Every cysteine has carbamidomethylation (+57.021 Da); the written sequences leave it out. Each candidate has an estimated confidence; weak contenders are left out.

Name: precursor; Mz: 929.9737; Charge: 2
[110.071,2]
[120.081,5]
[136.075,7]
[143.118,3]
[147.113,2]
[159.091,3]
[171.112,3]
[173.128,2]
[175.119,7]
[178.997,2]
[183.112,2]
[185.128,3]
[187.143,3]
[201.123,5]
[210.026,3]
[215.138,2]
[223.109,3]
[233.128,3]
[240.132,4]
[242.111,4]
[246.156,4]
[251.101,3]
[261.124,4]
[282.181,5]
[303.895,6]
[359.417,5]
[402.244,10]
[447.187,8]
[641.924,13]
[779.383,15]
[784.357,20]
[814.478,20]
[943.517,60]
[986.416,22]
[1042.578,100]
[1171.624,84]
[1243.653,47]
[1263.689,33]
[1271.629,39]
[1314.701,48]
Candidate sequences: {"ITDTDAAEVEALIDNLR": 0.90}
Mods: none
Monoisotopic mass: 1857.9320 Da
Explained intensity: 47%
Backbone bonds with an ion: 7 of 16
Ions assigned: 175.119 y1, 402.244 y3, 814.478 y7, 943.517 y8, 1042.578 y9, 1171.624 y10, 215.138 b2, 187.143 a2, 185.128 int(AL)

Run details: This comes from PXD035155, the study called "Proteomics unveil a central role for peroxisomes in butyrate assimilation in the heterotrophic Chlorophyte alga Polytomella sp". The sample analysed here came from Polytomella sp. SAG 198.80. The sample: strain: SAG 198.80; material: cells; medium: HAP medium with acetate (1 gC/L); time: exponential growth phase. Digestion enzyme: trypsin. Measured on Q Exactive HF.